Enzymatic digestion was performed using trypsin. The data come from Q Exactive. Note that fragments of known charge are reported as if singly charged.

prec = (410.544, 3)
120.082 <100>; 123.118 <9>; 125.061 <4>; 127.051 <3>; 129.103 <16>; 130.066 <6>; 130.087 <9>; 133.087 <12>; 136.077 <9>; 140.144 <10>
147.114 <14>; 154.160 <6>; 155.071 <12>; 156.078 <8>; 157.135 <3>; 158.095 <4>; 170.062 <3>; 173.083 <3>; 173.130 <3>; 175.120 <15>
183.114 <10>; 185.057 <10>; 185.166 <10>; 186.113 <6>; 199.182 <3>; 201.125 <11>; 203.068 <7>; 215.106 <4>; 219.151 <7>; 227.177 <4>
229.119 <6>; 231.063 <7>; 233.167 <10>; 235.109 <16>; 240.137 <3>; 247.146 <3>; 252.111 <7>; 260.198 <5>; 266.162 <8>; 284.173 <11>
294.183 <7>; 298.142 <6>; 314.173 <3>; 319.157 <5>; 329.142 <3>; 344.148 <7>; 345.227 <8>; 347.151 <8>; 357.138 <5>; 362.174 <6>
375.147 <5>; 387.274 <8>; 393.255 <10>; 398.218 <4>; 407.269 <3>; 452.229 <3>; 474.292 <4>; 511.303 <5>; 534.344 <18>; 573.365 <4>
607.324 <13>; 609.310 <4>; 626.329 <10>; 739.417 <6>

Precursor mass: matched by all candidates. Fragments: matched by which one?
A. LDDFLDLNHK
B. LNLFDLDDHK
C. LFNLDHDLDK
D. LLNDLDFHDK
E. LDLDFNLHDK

Final answer: A, LDDFLDLNHK. b and y ions matched in the spectrum: 8 for A, 2 for B, 1 for C, 2 for D and 3 for E.

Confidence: 0.99
Assigned peaks:
147.11	y1
284.17	y2
398.22	y3
511.30	y4
626.33	y5
739.42	y6
229.12	b2
344.15	b3
129.10	y1-H2O
130.09	y1-NH3
266.16	y2-H2O
201.13	a2
120.08	F immonium